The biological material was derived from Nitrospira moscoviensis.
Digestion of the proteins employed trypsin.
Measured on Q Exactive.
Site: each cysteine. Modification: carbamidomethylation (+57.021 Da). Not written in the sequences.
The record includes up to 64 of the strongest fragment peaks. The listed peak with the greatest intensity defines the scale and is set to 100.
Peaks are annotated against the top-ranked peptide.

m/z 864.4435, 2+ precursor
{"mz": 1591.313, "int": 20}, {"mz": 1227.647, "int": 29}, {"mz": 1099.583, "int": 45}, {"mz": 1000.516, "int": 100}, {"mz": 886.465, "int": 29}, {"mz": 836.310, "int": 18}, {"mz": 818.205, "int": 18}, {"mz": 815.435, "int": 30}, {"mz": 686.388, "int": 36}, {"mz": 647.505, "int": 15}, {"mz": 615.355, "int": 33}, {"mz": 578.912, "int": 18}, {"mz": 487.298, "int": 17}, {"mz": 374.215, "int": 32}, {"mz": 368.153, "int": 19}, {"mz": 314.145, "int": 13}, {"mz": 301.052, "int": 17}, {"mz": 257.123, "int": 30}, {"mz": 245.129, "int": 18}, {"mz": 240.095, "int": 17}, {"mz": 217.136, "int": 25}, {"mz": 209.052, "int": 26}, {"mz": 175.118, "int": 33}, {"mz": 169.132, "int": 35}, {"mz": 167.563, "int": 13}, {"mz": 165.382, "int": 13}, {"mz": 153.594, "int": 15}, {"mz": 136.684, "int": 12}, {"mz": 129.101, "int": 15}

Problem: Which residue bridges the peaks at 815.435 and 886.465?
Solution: The spacing comes out at 71.030. That corresponds to alanine (A), residue mass 71.037.

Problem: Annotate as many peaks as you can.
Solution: y1 175.118, y3 374.215, y4 487.298, y6 615.355, y7 686.388, y8 815.435, y9 886.465, y10 1000.516, y11 1099.583, y12 1227.647, b2 245.129, a2 217.136, internal QQ 257.123

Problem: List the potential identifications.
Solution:
- LMQQQVNAEAGAIAQR (confident, 99%)

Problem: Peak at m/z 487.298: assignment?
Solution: m/z 487.298: y4, the last 4 residues (IAQR), charge 1+.